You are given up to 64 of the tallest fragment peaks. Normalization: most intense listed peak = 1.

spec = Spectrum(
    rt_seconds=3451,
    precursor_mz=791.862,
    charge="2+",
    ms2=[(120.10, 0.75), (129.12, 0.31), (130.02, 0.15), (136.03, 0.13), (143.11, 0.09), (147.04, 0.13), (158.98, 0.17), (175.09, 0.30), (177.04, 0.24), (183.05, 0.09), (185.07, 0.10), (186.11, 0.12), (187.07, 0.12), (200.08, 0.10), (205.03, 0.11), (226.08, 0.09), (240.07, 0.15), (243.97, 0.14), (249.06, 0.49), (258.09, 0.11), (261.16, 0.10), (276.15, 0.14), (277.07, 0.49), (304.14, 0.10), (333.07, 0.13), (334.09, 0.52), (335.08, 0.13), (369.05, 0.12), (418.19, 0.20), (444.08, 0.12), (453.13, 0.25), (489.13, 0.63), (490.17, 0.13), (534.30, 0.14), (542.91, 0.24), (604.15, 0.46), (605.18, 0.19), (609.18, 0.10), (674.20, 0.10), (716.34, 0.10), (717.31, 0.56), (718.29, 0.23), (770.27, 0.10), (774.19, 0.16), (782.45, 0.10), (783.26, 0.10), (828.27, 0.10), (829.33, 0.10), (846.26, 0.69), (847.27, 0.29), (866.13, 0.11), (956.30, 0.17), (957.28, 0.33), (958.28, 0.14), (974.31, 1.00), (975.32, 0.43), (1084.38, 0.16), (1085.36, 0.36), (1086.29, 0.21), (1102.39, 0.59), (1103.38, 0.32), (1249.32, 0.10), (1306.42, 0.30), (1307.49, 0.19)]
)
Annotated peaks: 175.09: y1 | 304.14: y2 | 418.19: y3 | 489.13: y4 | 604.15: y5 | 717.31: y6 | 846.26: y7 | 974.31: y8 | 1102.39: y9 | 1306.42: y11 | 277.07: b2 | 334.09: b3 | 609.18: b5 | 866.13: b7 | 828.27: y7-H2O | 956.30: y8-H2O | 1084.38: y9-H2O | 1085.36: y9-NH3 | 249.06: a2 | 453.13: a4 | 490.17: y4 iso1 | 605.18: y5 iso1 | 718.29: y6 iso1 | 847.27: y7 iso1 | 975.32: y8 iso1 | 1086.29: y9-NH3 iso1 | 1103.38: y9 iso1 | 1307.49: y11 iso1
Proposed peptide: FEGFQQELDANER
How sure: 0.99
Modified residues: none
Calculated monoisotopic mass: 1581.7059 Da
Explained intensity: 63%
Precursor neutral mass: 1581.709 Da

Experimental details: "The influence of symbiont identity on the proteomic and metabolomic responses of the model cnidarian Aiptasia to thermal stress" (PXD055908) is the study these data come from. Sample from Exaiptasia diaphana. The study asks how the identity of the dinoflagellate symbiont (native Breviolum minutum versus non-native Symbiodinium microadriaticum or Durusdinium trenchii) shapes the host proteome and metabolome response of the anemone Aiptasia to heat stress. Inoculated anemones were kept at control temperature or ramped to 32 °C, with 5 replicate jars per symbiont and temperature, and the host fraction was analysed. Experimental condition: material: host tissue fraction (symbionts removed). Digestion protease: trypsin. Which instrument and fragmentation? Orbitrap Fusion Lumos and HCD. Low-resolution MS/MS; allow 0.5 m/z on fragment masses.